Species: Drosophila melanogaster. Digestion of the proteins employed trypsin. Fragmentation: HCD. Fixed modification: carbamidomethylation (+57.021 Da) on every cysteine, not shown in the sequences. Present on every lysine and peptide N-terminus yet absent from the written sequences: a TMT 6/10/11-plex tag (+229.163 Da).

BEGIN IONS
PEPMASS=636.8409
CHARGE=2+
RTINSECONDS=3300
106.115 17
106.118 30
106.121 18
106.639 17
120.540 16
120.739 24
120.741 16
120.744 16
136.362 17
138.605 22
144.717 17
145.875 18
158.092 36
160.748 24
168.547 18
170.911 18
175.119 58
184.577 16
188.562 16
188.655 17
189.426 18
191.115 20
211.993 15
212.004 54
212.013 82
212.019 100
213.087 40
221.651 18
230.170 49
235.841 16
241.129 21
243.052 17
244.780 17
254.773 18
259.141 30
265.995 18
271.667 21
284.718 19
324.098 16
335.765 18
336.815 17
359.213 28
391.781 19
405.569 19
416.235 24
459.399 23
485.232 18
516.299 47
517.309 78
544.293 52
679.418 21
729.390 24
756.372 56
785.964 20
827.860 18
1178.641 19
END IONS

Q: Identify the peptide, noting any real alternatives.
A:
* EGQPDAGLTR - good

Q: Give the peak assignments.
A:
158.092 → y1-NH3
175.119 → y1
230.170 → cleaved tag
259.141 → y2-NH3
359.213 → b1
416.235 → b2
516.299 → a3
517.309 → y5
544.293 → b3
729.390 → y7
756.372 → b5

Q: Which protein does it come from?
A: Hephaestus, isoform Y (heph, A0A0B4K6W9), residues 786 to 795.

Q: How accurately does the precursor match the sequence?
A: Compared with the calculated m/z (636.8409), the error amounts to 0.0 ppm.

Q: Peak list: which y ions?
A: y1, y5 and y7.

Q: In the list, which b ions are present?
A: b1, b2, b3 and b5.